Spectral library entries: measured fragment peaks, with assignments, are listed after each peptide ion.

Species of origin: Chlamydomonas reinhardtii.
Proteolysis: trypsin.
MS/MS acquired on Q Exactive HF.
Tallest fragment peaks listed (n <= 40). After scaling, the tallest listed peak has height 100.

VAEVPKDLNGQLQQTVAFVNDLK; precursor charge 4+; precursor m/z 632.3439
1151.594 <13> = b11
1134.599 <11>
1079.553 <25>
1022.536 <16>
1006.557 <15> = y9
994.527 <11>
905.510 <20> = y8
894.464 <6>
870.479 <3>
866.471 <21>
852.462 <4>
849.449 <4>
806.441 <78> = y7
753.391 <35>
747.400 <12>
735.399 <38> = y6
642.358 <5>
616.902 <8>
614.928 <30>
614.360 <7>
598.895 <100>
596.915 <52>
588.328 <23>
582.866 <6>
580.886 <18>
547.253 <5>
545.236 <8>
528.052 <5>
489.267 <11> = y4
476.216 <4> = internal FVND
422.241 <5>
399.224 <4> = b4
377.193 <5>
371.229 <3> = a4
300.156 <13> = b3
260.197 <4> = y2
210.025 <14>
171.113 <6> = b2
143.118 <4> = a2
120.081 <4> = imm. F
Match confidence: firm

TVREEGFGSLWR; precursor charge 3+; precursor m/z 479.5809
963.450 <5> = b9
945.443 <6> = b9-H2O
935.456 <6> = a9
928.497 <5>
876.420 <13> = b8
848.426 <7> = a8
822.424 <8> = y7
819.398 <9> = b7
791.403 <24> = a7
781.430 <12>
765.405 <9> = y6
747.382 <4>
672.331 <85> = b6
668.343 <9> = y11 2+
659.340 <4> = y11-H2O 2+
654.321 <9> = b6-H2O
644.351 <25>
628.316 <4>
618.809 <14> = y10 2+
618.335 <100> = y5
615.309 <22> = b5
609.801 <9> = y10-H2O 2+
600.322 <18> = y5-H2O
591.288 <5>
587.313 <13> = a5
573.344 <4>
571.286 <6>
561.314 <28> = y4
486.266 <5> = b4
474.282 <21> = y3
458.316 <5>
396.206 <7>
391.219 <5>
361.198 <25> = y2
357.224 <4> = b3
344.172 <10> = y2-NH3
175.119 <7> = y1
173.129 <7> = a2
136.076 <4>
120.081 <14> = imm. F
Match confidence: firm